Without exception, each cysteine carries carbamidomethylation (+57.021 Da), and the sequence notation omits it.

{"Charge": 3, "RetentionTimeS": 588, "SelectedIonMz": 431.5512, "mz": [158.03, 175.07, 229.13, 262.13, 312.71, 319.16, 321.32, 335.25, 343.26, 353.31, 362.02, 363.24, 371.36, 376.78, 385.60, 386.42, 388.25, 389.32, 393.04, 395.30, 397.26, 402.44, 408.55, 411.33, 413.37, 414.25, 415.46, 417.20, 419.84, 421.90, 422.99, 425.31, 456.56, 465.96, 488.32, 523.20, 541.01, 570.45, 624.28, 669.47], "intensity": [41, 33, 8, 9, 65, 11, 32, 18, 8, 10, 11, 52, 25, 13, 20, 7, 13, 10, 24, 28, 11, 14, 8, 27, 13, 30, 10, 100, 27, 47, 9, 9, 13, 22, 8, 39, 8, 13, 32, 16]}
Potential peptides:
#1 VSHFVVTCSTR (almost certain)
Mods: only the fixed ones
Molecular formula: C55H89N17O17S
Calculated mass: 1291.6343 Da
Precursor error: -2.0 ppm
Bond coverage: 5 of 10
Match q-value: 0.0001
Fragment assignments:
- 175.07: y1
- 363.24: y3
- 523.20: y4
- 262.13: y4++
- 624.28: y5
- 312.71: y5++
- 570.45: b5
- 669.47: b6
- 335.25: b6++
- 385.60: b7++
- 465.96: b8++
- 376.78: b7-H2O++

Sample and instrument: Sample from Trypanosoma brucei brucei TREU927. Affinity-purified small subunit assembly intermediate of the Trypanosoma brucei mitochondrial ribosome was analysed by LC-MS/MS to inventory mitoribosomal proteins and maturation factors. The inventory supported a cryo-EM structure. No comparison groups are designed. Recorded for this sample: strain: TREU927; material: affinity-purified mitoribosomal small subunit assembly intermediate. Proteins were cut into peptides with trypsin. Run on LTQ Orbitrap Elite. Fragment tolerance: 0.5 m/z.